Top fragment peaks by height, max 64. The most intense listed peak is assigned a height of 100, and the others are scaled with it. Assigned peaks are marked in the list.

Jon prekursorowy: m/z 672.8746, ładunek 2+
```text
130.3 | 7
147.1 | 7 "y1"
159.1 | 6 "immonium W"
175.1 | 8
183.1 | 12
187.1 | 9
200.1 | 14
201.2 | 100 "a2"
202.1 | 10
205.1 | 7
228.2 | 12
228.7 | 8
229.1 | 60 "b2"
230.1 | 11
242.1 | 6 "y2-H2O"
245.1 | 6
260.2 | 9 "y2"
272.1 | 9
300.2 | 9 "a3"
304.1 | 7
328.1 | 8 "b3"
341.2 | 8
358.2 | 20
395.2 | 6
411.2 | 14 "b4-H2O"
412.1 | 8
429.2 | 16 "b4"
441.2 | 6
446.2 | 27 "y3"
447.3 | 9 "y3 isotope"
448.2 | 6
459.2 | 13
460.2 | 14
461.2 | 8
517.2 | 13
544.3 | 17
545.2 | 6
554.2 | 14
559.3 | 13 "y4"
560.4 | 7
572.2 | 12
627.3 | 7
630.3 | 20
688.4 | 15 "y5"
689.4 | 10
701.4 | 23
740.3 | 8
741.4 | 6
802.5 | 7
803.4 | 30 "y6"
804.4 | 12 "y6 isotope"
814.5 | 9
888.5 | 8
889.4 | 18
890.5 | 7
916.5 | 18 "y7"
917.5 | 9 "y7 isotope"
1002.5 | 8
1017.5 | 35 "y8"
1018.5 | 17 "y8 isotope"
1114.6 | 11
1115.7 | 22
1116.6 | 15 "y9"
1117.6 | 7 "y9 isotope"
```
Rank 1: DLVTIDELWIK, probability 99%
Chemical formula: C63H101N13O19
Calculated monoisotopic mass: 1343.7337 Da
Precursor mass error: +0.7 ppm
Matched intensity: 50%
Organism: Trichodesmium erythraeum
Observed mass: 1343.735 Da
Residues whose order the peaks leave open: D1-L2

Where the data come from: Species sampled: Trichodesmium erythraeum IMS101. Conditions of this sample: strain: IMS101. The peptides come from proteins digested with trypsin. Instrument used: Orbitrap Fusion. Expect fragment mass errors of up to 0.5 m/z.